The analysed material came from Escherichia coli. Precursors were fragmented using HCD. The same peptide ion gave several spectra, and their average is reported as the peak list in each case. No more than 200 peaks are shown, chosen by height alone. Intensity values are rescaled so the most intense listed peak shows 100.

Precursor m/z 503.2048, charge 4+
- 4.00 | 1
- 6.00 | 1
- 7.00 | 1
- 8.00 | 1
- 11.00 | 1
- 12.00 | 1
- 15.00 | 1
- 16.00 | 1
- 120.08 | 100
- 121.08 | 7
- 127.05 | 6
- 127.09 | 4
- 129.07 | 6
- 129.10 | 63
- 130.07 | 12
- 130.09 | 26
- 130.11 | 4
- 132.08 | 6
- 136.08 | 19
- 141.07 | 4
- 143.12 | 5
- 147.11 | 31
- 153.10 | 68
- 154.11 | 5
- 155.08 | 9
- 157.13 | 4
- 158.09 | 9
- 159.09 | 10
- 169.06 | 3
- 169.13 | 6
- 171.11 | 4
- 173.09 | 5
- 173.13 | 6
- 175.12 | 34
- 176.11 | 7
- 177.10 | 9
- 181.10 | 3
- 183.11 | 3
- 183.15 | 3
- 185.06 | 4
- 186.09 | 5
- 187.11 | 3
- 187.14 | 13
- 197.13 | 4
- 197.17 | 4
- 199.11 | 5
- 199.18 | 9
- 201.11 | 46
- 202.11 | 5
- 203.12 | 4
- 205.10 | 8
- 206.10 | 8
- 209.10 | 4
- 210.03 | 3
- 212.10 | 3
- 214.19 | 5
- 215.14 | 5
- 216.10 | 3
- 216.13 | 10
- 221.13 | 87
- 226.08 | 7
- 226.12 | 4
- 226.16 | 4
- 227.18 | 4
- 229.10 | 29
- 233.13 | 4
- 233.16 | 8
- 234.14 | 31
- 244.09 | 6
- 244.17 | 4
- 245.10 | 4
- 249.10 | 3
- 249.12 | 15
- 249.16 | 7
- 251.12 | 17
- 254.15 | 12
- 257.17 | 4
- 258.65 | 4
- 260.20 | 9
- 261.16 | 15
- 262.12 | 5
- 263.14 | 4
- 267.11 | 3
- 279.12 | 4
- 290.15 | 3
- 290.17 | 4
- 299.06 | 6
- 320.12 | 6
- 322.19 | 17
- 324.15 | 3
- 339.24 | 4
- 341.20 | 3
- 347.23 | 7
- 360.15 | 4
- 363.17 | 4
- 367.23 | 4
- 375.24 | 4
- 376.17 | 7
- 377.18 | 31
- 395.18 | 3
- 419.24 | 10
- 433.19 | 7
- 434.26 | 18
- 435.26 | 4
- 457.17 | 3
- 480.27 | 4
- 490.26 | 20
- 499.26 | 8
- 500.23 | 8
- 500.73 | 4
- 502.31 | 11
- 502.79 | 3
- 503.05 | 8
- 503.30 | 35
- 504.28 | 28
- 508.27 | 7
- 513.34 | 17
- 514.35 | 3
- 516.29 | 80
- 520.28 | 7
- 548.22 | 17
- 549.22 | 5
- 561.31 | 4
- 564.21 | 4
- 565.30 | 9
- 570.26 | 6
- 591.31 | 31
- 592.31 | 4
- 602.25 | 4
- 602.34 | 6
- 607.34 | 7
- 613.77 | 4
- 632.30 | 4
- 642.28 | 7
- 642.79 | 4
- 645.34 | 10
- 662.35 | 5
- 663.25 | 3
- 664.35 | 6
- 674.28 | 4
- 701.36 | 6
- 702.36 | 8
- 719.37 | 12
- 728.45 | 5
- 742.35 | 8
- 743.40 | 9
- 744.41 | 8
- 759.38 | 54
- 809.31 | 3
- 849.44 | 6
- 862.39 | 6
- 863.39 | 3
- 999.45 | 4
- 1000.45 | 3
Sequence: PMFGDN[+0.9840]GSGM[+15.9949]HC[+57.0215]HMSLSK (high)
Theoretical neutral mass: 2008.7900 Da
Cleavages seen: 14 of 17
Species: Escherichia coli
Peak annotations: 120.08: immonium F, 121.08: immonium F isotope, 129.10: y1-H2O, 130.09: y1-NH3, 130.11: y1-H2O isotope, 147.11: y1, 201.11: a2, 202.11: a2 isotope, 216.13: y2-H2O, 229.10: b2, 234.14: y2, 320.12: internal FGD, 347.23: y3, 376.17: b3, 433.19: b4, 434.26: y4, 435.26: y4 isotope, 500.23: y8++, 500.73: y8++ isotope, 548.22: b5, 549.22: b5 isotope, 565.30: y5, 570.26: y10-CH4SO++, 602.25: y10++, 642.28: y12-CH4SO++, 642.79: y12-CH4SO++ isotope, 663.25: b6, 674.28: y12++, 702.36: y6, 809.31: y15-NH3++, 862.39: y7, 863.39: y7 isotope, 999.45: y8, 1000.45: y8 isotope